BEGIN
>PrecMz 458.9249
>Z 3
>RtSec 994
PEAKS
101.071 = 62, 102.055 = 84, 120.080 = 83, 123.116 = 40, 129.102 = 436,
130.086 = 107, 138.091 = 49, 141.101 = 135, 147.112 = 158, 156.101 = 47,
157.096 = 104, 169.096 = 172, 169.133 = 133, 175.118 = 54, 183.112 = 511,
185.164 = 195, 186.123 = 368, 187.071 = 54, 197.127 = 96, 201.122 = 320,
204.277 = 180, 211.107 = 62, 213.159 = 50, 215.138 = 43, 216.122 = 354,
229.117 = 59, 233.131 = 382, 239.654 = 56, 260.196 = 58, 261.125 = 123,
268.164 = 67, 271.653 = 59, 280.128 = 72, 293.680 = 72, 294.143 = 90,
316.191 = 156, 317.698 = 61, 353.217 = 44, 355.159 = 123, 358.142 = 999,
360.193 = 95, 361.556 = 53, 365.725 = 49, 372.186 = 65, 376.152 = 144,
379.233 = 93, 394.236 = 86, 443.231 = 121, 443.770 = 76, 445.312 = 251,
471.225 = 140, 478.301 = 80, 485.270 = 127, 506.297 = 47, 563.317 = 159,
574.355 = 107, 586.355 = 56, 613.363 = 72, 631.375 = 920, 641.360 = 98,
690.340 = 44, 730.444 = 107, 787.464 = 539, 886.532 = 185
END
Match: EVM[Oxidation]IVGVGEK[Carbamidomethyl]IK
Reliability: 90%
Mods: oxidation on M3 and carbamidomethylation on K10
Elemental formula: C60H107N15O19S
Calculated mass: 1373.7588 Da
Mass error: -4.3 ppm
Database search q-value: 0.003
Protein match: ATP synthase F(1) complex subunit gamma, mitochondrial (Atp5f1c, Q91VR2)
Marked peaks: 147.112 y1; 260.196 y2; 445.312 y3; 574.355 y4; 631.375 y5; 316.191 y5^2; 730.444 y6; 365.725 y6^2; 787.464 y7; 394.236 y7^2; 886.532 y8; 443.770 y8^2; 229.117 b2; 376.152 b3; 129.102 y1-H2O; 130.086 y1-NH3; 613.363 y5-H2O; 211.107 b2-H2O; 358.142 b3-H2O; 471.225 b4-H2O; 102.055 a1; 201.122 a2; 157.096 int. VG; 185.164 int. IV-CO; 187.071 int. GE; 213.159 int. IV; 233.131 int. M[Oxidation]I-CO; 261.125 int. M[Oxidation]I; 360.193 int. VM[Oxidation]I; 372.186 int. GEK[Carbamidomethyl]; 485.270 int. GEK[Carbamidomethyl]I

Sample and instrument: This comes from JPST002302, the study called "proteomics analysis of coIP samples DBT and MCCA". Sampled organism(s): Mus musculus. Conditions of this sample: genotype: wild type; treatment: anti-DBT antibody pull-down. For digestion, trypsin was used. Peptides were fragmented with HCD and the spectra were recorded on Q Exactive.